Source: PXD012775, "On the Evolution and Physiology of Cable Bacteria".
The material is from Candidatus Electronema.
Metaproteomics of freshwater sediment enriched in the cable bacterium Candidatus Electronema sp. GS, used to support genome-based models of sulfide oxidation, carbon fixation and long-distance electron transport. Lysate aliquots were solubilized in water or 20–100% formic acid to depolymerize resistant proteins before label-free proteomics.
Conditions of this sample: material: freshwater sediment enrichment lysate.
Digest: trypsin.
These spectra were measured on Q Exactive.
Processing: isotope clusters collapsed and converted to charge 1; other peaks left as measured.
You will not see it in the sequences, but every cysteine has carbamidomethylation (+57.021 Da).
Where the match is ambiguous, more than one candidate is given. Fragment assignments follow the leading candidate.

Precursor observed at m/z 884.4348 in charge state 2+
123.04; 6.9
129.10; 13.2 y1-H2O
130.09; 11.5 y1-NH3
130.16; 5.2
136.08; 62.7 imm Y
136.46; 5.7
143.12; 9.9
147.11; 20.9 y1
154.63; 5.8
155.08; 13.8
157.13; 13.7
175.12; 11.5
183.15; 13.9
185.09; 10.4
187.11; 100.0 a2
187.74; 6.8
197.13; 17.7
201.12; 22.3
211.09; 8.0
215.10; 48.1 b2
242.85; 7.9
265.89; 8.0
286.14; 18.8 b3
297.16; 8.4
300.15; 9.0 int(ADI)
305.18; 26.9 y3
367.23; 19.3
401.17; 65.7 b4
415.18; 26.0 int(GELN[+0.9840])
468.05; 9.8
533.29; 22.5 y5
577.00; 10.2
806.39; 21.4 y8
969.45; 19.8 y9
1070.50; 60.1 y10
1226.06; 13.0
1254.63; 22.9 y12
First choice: DVADIALTYSGELN[+0.9840]GTK, 0.98
Modifications: deamidation on N14 | Molecular formula: C76H122N18O30 | Monoisotopic mass: 1766.8574 Da | Matched intensity: 71% | Backbone bonds with an ion: 10 of 16 | Protein match: Outer membrane protein (Porin) (CDV28_11321, A0A521G1U5) | Residues: 223-239 | Neutral mass: 1766.855 Da